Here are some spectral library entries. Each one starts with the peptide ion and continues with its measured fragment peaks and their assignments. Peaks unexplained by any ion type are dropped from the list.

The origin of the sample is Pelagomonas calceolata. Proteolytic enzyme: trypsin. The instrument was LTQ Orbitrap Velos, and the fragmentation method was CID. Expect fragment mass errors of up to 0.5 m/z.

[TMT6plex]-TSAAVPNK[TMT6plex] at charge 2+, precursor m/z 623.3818
m=331.2 i=7 b1
m=376.3 i=13 y1
m=377.3 i=2 y1 13C
m=418.3 i=8 b2
m=419.2 i=2 b2 13C
m=461.3 i=4 a3
m=471.4 i=2 b3-H2O
m=472.4 i=3 y2-H2O
m=489.3 i=16 b3
m=490.3 i=8 y2
m=532.4 i=4 a4
m=560.4 i=48 b4
m=561.4 i=11 b4 13C
m=569.4 i=2 y3-H2O
m=570.5 i=4 y3-NH3
m=587.5 i=100 y3
m=588.4 i=24 y3 13C
m=631.5 i=7 a5
m=641.5 i=2 b5-H2O
m=659.5 i=49 b5
m=660.5 i=15 b5 13C
m=686.5 i=12 y4
m=687.7 i=5 y4 13C
m=757.6 i=9 y5
m=758.5 i=3 y5 13C
m=828.6 i=4 y6
m=829.6 i=3 y6 13C
m=870.5 i=2 b7
m=915.7 i=8 y7
m=916.6 i=4 y7 13C
Estimated probability: 0.99

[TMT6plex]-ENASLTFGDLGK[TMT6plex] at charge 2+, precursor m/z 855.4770
m=359.2 i=12 b1
m=376.3 i=19 y1
m=433.3 i=19 y2
m=473.2 i=19 b2
m=516.3 i=12 a3
m=544.3 i=22 b3
m=545.3 i=9 b3 13C
m=546.4 i=100 y3
m=547.4 i=32 y3 13C
m=613.4 i=7 b4-H2O
m=631.4 i=33 b4
m=632.4 i=9 b4 13C
m=661.5 i=8 y4
m=718.5 i=32 y5
m=719.5 i=13 y5 13C
m=726.5 i=12 b5-H2O
m=744.4 i=33 b5
m=827.4 i=20 b6-H2O
m=865.5 i=19 y6
m=966.6 i=34 y7
m=967.6 i=14 y7 13C
m=974.6 i=10 b7-H2O
m=992.5 i=8 b7
m=1079.7 i=12 y8
m=1080.7 i=9 y8 13C
m=1147.5 i=9 b9-NH3
m=1148.6 i=8 b9-NH3 13C
m=1164.6 i=62 b9
m=1165.6 i=38 b9 13C
m=1166.7 i=28 y9
m=1167.7 i=15 y9 13C
m=1237.7 i=10 y10
m=1277.7 i=8 b10
m=1278.7 i=7 b10 13C
m=1351.8 i=12 y11
m=1352.8 i=11 y11 13C
Estimated probability: 0.99

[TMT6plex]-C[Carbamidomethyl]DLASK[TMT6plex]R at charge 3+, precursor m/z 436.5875
m=175.1 i=5 y1
m=390.2 i=5 b1
m=402.3 i=100 y5++
m=505.2 i=46 b2
m=506.2 i=10 b2 13C
m=567.7 i=15 b6++
m=602.4 i=4 y3-NH3
m=603.4 i=1 y3-NH3 13C
m=618.3 i=5 b3
Estimated probability: 0.98